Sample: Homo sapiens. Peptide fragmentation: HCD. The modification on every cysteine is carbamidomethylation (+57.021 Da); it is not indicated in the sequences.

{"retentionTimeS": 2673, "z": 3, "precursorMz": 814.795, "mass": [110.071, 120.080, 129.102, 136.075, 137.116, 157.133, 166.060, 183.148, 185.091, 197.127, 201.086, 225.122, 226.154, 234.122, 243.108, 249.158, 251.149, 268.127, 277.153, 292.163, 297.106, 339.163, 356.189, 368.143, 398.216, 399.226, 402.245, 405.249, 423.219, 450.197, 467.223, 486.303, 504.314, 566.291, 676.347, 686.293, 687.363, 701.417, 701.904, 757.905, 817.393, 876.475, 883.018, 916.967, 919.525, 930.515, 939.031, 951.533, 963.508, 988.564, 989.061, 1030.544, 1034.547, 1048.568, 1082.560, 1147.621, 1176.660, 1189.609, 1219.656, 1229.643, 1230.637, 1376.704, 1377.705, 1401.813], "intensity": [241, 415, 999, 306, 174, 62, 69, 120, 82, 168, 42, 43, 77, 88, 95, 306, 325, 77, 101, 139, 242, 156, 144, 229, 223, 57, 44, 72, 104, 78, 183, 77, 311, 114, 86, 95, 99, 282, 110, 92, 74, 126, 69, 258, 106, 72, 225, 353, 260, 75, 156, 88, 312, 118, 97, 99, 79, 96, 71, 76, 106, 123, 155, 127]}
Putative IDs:
  [Gln->pyro-Glu]-QLNQVNFTLPKKEGLSFLGGLR (0.90)
PTMs: cyclisation to pyroglutamate on the N-terminus
Chemical formula: C112H180N30O31
Matched intensity: 26%
Bond coverage: 9 of 21
Residues whose order the peaks leave open: Q1-L2, N6-L9, P10-K11, G14-L18, G19-R22
Marked peaks: 120.080 [imm(F)], 197.127 [a2], 225.122 [b2], 339.163 [b3], 356.189 [int LNQ], 402.245 [y4], 450.197 [b4-17], 467.223 [b4], 566.291 [b5], 701.417 [y13^2], 919.525 [y9], 930.515 [y17-17^2], 939.031 [y17^2], 988.564 [y18^2], 989.061 [y18^2 isotope], 1048.568 [y10], 1176.660 [y11], 1401.813 [y13]